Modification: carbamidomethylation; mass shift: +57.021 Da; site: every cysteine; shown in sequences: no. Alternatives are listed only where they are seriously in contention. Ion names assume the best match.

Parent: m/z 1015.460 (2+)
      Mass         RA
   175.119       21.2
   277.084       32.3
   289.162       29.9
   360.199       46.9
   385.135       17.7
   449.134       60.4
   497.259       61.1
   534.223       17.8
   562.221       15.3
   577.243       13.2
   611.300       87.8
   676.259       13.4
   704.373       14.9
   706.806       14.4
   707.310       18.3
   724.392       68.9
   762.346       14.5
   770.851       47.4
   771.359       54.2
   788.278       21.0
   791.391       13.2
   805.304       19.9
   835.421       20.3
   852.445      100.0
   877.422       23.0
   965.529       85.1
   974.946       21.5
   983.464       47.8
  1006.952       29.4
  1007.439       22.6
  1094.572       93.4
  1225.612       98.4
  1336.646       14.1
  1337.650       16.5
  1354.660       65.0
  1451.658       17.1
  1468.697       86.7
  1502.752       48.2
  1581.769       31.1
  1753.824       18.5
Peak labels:
  175.119 y1
  289.162 y2
  360.199 y3
  497.259 y4
  611.300 y5
  724.392 y6
  852.445 y7
  965.529 y8
  1094.572 y9
  1225.612 y10
  1354.660 y11
  1468.697 y12
  1581.769 y13
  791.391 y13²⁺
  1753.824 y15
  877.422 y15²⁺
  277.084 b2
  449.134 b4
  562.221 b5
  676.259 b6
  805.304 b7
  835.421 y7-NH3
  1336.646 y11-H2O
  1451.658 y12-NH3
  385.135 b4-CH4SO
  788.278 b7-NH3
  534.223 a5
  983.464 precursor-CH4SO²⁺
  1006.952 precursor-NH3²⁺
  1337.650 y11-H2O 13C
Best candidate: M[Oxidation]EGDLNEMEIQLNHANR
Reliability: very strong
Not ruled out: none found
Elemental formula: C81H132N26O31S2
Explained intensity: 83%
Neutral mass: 2028.905 Da

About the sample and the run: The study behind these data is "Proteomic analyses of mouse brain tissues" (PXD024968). Organism of origin: Mus musculus. Proteins were cut into peptides with trypsin. Fragmentation: HCD; instrument: Q Exactive HF.